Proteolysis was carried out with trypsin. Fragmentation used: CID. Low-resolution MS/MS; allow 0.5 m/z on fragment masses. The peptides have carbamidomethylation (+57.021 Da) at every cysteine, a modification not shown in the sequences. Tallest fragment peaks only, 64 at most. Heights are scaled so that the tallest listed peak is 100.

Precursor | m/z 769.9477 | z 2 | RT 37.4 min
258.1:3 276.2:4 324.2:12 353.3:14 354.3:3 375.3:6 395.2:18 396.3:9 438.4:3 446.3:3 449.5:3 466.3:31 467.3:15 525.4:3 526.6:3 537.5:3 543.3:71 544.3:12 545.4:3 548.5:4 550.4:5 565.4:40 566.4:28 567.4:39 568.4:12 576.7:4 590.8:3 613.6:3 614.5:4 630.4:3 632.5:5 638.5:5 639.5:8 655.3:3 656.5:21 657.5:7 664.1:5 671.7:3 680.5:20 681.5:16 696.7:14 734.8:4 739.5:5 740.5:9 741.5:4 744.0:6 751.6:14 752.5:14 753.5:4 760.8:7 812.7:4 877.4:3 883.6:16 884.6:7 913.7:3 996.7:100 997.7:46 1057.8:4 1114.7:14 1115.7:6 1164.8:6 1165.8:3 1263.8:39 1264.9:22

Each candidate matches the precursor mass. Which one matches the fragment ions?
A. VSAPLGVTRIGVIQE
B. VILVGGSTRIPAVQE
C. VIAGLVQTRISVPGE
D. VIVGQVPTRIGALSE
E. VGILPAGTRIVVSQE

VILVGGSTRIPAVQE, candidate B. Matches among the b and y ions: 8 for A, 16 for B, 5 for C, 3 for D and 5 for E.

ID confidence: confident
Labelled peaks: 258.1 [y2-H2O], 276.2 [y2], 375.3 [y3], 446.3 [y4], 525.4 [y5-H2O], 543.3 [y5], 544.3 [y5 iso1], 638.5 [y6-H2O], 656.5 [y6], 657.5 [y6 iso1], 664.1 [y13^2], 696.7 [b14^2], 812.7 [y7], 883.6 [b9], 884.6 [b9 iso1], 913.7 [y8], 996.7 [b10], 997.7 [b10 iso1], 1057.8 [y10], 1114.7 [y11], 1115.7 [y11 iso1], 1164.8 [b12], 1165.8 [b12 iso1], 1263.8 [b13], 1264.9 [b13 iso1]